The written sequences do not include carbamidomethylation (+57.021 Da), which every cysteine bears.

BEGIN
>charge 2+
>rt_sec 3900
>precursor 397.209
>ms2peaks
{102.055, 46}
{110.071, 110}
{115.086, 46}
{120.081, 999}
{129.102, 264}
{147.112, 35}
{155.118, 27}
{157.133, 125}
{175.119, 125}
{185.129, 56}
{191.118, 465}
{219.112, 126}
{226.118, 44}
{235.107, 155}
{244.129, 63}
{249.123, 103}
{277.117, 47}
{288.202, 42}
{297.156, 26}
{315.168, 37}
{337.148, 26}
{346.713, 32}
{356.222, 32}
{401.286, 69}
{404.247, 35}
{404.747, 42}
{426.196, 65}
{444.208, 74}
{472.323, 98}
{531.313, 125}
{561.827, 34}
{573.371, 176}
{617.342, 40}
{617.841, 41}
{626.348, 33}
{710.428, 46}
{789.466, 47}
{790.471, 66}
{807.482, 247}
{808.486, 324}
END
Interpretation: DFAELAK - moderate
Neutral mass: 792.403 Da
Explained peaks: 120.081 Imm-F, 129.102 y1-H2O, 235.107 a2, 531.313 y5, 102.055 Imm-E, 147.112 y1
Looks chimeric with: IAFEDKAPHTALLR/4 at m/z 396.22, with 175.119 y1, 185.129 b2, 288.202 y2, 401.286 y3, 472.323 y4, 573.371 y5, 710.428 y6, 807.482 y7

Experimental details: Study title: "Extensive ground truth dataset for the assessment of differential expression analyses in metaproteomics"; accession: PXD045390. Proteins were proteolysed with trypsin. Measured on Orbitrap Exploris 480 (HCD).